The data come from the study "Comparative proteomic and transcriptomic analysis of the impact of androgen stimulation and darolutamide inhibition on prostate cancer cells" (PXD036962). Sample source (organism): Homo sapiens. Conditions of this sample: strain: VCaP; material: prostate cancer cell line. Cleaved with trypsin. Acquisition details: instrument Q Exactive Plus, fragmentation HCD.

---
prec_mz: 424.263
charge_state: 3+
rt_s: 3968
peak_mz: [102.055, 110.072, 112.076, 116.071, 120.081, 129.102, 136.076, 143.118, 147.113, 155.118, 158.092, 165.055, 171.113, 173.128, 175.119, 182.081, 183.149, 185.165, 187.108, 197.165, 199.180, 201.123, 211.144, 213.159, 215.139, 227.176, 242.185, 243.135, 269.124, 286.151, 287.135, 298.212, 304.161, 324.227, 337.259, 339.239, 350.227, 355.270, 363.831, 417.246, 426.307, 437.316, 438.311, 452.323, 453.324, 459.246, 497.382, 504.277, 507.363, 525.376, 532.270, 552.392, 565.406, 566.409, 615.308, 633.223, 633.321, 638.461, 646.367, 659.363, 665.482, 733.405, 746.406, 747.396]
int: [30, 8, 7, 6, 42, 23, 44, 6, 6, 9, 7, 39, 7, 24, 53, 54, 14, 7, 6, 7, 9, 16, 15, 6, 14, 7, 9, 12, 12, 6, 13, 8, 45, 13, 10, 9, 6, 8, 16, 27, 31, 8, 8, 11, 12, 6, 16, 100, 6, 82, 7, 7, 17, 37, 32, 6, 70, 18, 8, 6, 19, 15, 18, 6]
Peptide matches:
* KLIAVLESIER	0.99
Calculated monoisotopic mass: 1269.7656 Da
Matched intensity: 58%
Bonds covered: 9 of 10
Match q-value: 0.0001
Source protein: E3 ubiquitin-protein ligase HECTD1 (HECTD1, Q9ULT8)
Order not fixed by the main ion series: K1-L2
Fragment ions:
102.055 → immonium E
143.118 → AV-CO internal
158.092 → y1-NH3
171.113 → AV internal
173.128 → SI-CO internal
175.119 → y1
185.165 → VL-CO internal
199.180 → LI-CO internal
201.123 → SI internal
213.159 → VL internal
215.139 → LE-CO internal
227.176 → LI internal
242.185 → b2
243.135 → LE internal
286.151 → y2-H2O
287.135 → y2-NH3
298.212 → LIA internal
304.161 → y2
337.259 → b3-H2O
355.270 → b3
417.246 → y3
426.307 → b4
497.382 → a5
504.277 → y4
507.363 → b5-H2O
525.376 → b5
615.308 → y5-H2O
633.321 → y5
638.461 → b6
746.406 → y6